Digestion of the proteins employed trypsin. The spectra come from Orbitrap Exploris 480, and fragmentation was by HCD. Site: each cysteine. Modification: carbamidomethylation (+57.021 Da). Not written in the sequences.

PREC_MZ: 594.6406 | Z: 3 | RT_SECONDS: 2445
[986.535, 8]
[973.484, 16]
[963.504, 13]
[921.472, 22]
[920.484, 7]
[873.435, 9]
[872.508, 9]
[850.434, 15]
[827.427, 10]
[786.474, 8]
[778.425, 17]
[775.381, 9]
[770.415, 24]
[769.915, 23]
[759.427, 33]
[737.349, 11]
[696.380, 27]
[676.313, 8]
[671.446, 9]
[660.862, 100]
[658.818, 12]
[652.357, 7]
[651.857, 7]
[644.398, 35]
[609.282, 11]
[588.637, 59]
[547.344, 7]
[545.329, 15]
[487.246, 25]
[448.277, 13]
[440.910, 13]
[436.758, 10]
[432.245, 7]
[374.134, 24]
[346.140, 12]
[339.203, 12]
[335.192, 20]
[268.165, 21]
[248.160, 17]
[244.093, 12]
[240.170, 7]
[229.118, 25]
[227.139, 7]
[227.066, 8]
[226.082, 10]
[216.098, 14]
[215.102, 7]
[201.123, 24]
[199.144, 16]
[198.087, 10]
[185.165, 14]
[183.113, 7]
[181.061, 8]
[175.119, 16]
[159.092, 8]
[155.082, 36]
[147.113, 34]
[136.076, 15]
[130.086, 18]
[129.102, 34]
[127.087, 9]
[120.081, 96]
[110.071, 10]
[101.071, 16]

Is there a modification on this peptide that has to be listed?
None to report.

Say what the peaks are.
147.113: y1, 248.160: y2, 335.192: y3, 448.277: y4, 547.344: y5, 660.862: y11++, 696.380: y12++, 769.915: y13++, 827.427: y14++, 244.093: b2, 129.102: y1-H2O, 130.086: y1-NH3, 159.092: y3-H2O++, 651.857: y11-H2O++, 226.082: b2-H2O, 227.066: b2-NH3, 374.134: b3-NH3, 609.282: b10-H2O++, 658.818: b11-H2O++, 101.071: a1, 216.098: a2, 588.637: parent-H2O+++, 183.113: internal LS-H2O, 201.123: internal LS, 120.081: immonium F, 136.076: immonium Y, 652.357: y11-H2O++ isotope, 770.415: y13++ isotope

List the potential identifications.
QDFAPYRDELVLSTK (0.99)

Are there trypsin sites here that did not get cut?
Total missed: 1 (after R7).